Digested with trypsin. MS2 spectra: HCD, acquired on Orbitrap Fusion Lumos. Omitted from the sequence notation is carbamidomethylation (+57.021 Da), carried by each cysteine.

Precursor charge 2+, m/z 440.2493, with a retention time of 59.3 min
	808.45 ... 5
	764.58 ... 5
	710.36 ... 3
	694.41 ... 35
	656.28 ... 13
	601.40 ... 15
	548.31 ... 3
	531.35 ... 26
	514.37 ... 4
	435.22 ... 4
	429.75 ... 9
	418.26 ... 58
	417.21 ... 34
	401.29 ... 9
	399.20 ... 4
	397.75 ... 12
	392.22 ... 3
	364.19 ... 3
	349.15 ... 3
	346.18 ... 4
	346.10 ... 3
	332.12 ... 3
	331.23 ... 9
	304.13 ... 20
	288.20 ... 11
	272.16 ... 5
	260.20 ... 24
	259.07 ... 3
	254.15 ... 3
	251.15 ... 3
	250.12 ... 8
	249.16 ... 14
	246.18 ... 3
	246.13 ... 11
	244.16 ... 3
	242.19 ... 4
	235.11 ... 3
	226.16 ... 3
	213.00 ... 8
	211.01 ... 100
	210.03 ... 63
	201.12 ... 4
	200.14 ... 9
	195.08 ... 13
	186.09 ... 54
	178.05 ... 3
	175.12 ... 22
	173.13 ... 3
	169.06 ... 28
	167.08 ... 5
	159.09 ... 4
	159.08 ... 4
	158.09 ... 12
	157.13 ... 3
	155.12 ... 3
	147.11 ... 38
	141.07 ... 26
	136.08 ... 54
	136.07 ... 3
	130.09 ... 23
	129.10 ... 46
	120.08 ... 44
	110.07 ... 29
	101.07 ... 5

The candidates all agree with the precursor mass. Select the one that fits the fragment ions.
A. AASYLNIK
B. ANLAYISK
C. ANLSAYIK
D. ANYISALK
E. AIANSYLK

Candidate D: ANYISALK. How many b and y ions match? 4 for A, 4 for B, 5 for C, 9 for D and 3 for E.

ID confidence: near certain, 99%
Matched peaks:
147.11 y1+
260.20 y2+
331.23 y3+
418.26 y4+
531.35 y5+
694.41 y6+
808.45 y7+
186.09 b2+
349.15 b3+
129.10 y1-H2O+
130.09 y1-NH3+
242.19 y2-H2O+
201.12 y4-NH3++
169.06 b2-NH3+
332.12 b3-NH3+
158.09 a2+
254.15 internal-ISA-H2O
272.16 internal-ISA
346.18 internal-YIS-H2O
364.19 internal-YIS
435.22 internal-YISA
136.08 Y immonium